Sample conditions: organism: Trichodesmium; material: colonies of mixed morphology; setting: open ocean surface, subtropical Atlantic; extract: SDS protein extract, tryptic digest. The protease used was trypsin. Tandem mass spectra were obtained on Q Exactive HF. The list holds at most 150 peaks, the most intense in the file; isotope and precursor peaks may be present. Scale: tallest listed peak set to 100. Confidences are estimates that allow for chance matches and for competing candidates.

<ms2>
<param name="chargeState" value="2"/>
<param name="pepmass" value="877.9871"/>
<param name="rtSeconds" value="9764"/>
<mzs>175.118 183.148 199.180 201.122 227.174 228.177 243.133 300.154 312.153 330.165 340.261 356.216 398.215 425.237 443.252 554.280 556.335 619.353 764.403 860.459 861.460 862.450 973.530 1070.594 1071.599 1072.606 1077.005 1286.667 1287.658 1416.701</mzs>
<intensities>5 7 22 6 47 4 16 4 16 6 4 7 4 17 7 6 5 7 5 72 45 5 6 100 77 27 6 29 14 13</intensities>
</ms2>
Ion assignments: 175.118 = y1 +R, 619.353 = y5, 860.459 = y8 +PGS, 1070.594 = y10 +PI, 1286.667 = y12 +SE, 227.174 = b2 +IL, 340.261 = b3 +L, 556.335 = b5 +ES, 199.180 = a2, 243.133 = int. LE, 312.153 = int. LES-H2O, 330.165 = int. LES, 356.216 = int. LLE, 228.177 = b2 M+1, 861.460 = y8 M+1, 1071.599 = y10 M+1, 1072.606 = y10 M+2
First choice: ILLESEPIPGSPLAYR
Confidence: very high
Calculated mass: 1753.9614 Da
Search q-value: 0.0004
Measured neutral mass: 1753.960 Da
Order not fixed by the main ion series: P7-I8, P9-S11, P12-Y15